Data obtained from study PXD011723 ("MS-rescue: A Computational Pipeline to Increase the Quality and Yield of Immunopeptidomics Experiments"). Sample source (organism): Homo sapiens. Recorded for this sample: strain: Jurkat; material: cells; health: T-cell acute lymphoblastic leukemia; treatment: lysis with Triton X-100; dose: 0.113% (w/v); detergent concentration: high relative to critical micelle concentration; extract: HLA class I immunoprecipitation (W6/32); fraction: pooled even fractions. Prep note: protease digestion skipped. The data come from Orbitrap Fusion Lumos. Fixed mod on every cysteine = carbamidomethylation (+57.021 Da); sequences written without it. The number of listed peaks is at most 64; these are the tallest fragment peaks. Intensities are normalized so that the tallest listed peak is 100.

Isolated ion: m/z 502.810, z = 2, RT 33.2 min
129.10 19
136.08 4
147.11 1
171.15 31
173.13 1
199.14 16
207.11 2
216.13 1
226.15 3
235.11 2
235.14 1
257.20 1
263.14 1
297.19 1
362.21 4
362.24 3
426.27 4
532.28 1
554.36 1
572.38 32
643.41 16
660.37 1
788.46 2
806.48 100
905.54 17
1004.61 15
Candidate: VVYAPLSKK (almost certain, 99%)
PTMs: none | Monoisotopic mass: 1003.6066 Da | Organism: Homo sapiens | Residues the ladder does not order: P5-L6, S7-K8
What each peak is: y1-H2O+ 129.10 | imm(Y) 136.08 | y1+ 147.11 | a2+ 171.15 | b2+ 199.14 | int. YA-CO 207.11 | int. SK 216.13 | int. YA 235.11 | int. VY-CO 235.14 | y2-H2O+ 257.20 | int. VY 263.14 | b3+ 362.21 | y3+ 362.24 | int. PLSK 426.27 | y5-H2O+ 554.36 | y5+ 572.38 | y6+ 643.41 | y7-H2O+ 788.46 | y7+ 806.48 | y8+ 905.54 | precursor+ 1004.61